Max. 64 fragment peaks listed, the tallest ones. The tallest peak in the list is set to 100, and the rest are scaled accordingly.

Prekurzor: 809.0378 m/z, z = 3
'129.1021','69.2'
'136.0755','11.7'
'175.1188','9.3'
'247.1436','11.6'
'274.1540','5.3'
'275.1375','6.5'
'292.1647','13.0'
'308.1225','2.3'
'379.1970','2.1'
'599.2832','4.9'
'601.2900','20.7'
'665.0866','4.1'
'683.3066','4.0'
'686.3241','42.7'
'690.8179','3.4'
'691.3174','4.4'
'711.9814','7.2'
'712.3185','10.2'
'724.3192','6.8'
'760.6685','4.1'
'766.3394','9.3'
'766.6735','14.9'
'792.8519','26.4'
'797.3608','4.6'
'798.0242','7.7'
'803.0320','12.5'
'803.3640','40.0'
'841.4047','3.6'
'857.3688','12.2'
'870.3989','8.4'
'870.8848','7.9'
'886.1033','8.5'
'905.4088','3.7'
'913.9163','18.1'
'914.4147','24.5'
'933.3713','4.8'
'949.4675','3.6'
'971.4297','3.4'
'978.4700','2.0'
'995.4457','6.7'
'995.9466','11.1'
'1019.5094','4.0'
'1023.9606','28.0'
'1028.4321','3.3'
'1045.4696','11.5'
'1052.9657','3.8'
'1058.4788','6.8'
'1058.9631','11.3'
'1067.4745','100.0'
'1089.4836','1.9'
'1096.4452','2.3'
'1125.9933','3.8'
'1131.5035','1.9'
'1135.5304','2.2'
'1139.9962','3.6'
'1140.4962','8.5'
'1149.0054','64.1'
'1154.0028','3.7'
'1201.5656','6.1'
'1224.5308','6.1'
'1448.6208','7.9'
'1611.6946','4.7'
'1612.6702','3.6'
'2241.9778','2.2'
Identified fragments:
| m/z | ion |
|---|---|
| 1067.4745 | y17^2 |
| 1149.0054 | y18^2 |
| 686.3241 | y5 |
| 803.3640 | p-NH3^3 |
| 1023.9606 | y16^2 |
| 792.8519 | y12^2 |
| 914.4147 | b15^2 iso1 |
| 601.2900 | y9^2 |
| 913.9163 | b15^2 |
| 766.6735 | y18^3 iso1 |
| 292.1647 | b2 |
| 803.0320 | p-H2O^3 |
| 857.3688 | y13^2 |
| 136.0755 | imm Y |
| 1045.4696 | y8 |
| 1058.9631 | y17-NH3^2 |
| 995.9466 | y15^2 iso1 |
| 712.3185 | y17^3 iso1 |
| 175.1188 | y1 |
| 766.3394 | y18^3 |
| 1140.4962 | y18-NH3^2 |
| 870.3989 | b14^2 |
| 711.9814 | y17^3 |
| 724.3192 | y11^2 |
| 1058.4788 | y17-H2O^2 |
| 995.4457 | y15^2 |
| 275.1375 | b2-NH3 |
| 1224.5308 | b10 |
| 1201.5656 | y9 |
| 274.1540 | b2-H2O |
| 599.2832 | b5 |
| 691.3174 | b11^2 iso1 |
| 1125.9933 | b18^2 |
| 905.4088 | b15-NH3^2 |
| 1139.9962 | y18-H2O^2 |
| 841.4047 | b7 |
| 690.8179 | b11^2 |
| 1028.4321 | y8-NH3 |
| 308.1225 | internal YSG |
| 379.1970 | b3 |
| 978.4700 | b8 |
Peptide: KYSGYLEHMDRPFDSNYFR
How sure: very strong
Modified residues: none
Molecular formula: C110H153N29O32S
Precursor error: -1.7 ppm
Protein match: Inactive peptidyl-prolyl cis-trans isomerase FKBP6 (FKBP6, O75344)
Neutral mass: 2424.092 Da
Order not shown by the fragments: M9-D10, P12-D14, N16-F18

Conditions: organism=Homo sapiens. Peptides were fragmented with HCD.